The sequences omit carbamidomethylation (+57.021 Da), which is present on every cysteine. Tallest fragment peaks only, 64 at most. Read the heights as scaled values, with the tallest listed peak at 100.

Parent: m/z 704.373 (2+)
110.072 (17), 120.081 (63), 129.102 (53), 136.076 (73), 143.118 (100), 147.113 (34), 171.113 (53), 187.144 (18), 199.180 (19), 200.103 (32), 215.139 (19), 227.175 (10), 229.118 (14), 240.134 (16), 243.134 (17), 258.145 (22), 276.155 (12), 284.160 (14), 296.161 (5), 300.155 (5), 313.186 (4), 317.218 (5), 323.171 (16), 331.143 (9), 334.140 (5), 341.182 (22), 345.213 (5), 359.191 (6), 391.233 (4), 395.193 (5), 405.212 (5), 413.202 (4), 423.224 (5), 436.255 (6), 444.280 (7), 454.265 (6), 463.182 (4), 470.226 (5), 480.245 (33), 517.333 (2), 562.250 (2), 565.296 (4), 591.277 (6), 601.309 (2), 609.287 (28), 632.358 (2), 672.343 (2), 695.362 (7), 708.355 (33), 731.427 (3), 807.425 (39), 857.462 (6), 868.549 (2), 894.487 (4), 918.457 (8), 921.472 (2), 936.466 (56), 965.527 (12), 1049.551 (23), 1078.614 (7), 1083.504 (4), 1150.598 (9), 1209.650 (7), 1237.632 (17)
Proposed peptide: GLSTLEVVEGFEK
Estimated confidence: 99%
PTMs: none
Share of listed intensity explained: 70%
Bond coverage: 11 of 12
Residues the ladder does not order: G1-L2
Assigned peaks: a2 = 143.118 | imm F = 120.081 | y8 = 936.466 | b2 = 171.113 | y1-H2O = 129.102 | y7 = 807.425 | y1 = 147.113 | y4 = 480.245 | y6 = 708.355 | y5 = 609.287 | y9 = 1049.551 | b4-H2O = 341.182 | b3 = 258.145 | TL internal = 215.139 | TL-CO internal = 187.144 | y11 = 1237.632 | LE internal = 243.134 | b3-H2O = 240.134 | EV internal = 229.118 | y2 = 276.155 | y10 = 1150.598 | y8-H2O = 918.457 | p-H2O^2 = 695.362 | b4 = 359.191 | y5-H2O = 591.277 | b5-H2O = 454.265 | y3 = 423.224 | EGF internal = 334.140 | y3-H2O = 405.212 | EGFE internal = 463.182

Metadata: The protease here was trypsin. Mass spectrometer used: Q Exactive HF.